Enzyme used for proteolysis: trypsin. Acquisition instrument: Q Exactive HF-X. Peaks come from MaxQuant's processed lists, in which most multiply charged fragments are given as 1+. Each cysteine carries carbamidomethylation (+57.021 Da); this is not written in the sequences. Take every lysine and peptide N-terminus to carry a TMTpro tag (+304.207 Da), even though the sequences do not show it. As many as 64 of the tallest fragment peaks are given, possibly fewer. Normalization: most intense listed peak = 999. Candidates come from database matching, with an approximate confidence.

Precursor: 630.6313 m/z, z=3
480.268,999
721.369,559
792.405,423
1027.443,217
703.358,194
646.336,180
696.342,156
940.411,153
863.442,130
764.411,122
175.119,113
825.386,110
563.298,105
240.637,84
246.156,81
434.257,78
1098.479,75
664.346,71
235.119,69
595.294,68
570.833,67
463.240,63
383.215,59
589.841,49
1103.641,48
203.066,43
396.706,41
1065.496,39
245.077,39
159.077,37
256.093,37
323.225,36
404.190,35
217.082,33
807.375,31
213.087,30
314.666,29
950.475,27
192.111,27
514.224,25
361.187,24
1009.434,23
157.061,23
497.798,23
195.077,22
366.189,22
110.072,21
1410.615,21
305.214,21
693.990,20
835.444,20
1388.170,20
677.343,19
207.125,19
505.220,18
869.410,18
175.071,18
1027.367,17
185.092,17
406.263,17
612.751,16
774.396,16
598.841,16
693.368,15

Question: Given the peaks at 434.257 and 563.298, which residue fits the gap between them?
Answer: The step is 129.041; glutamate (E) has residue mass 129.043 and matches it.

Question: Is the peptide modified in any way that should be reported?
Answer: No, nothing to report.

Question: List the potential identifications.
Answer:
  EETGAASDETDPHAR, probability 0.99

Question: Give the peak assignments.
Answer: 175.12 y1; 246.16 y2; 383.22 y3; 192.11 y3++; 480.27 y4; 240.64 y4++; 595.29 y5; 696.34 y6; 825.39 y7; 940.41 y8; 1027.44 y9; 514.22 y9++; 1098.48 y10; 434.26 b1; 563.30 b2; 664.35 b3; 721.37 b4; 792.41 b5; 863.44 b6; 950.48 b7; 1065.50 b8; 1410.62 b11; 366.19 y3-NH3; 463.24 y4-NH3; 807.38 y7-H2O; 404.19 y7-H2O++; 1009.43 y9-H2O; 505.22 y9-H2O++; 646.34 b3-H2O; 703.36 b4-H2O; 774.40 b5-H2O; 406.26 a1; 764.41 a5; 835.44 a6; 159.08 int(TG); 175.07 int(SD-CO); 185.09 int(DP-CO); 203.07 int(SD); 207.13 int(PH-CO); 213.09 int(DP); 217.08 int(TD); 235.12 int(PH); 245.08 int(DE); 110.07 immonium H; 305.21 intact tag

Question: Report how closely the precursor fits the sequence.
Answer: The m/z calculates to 630.6314, so the error is -0.1 ppm.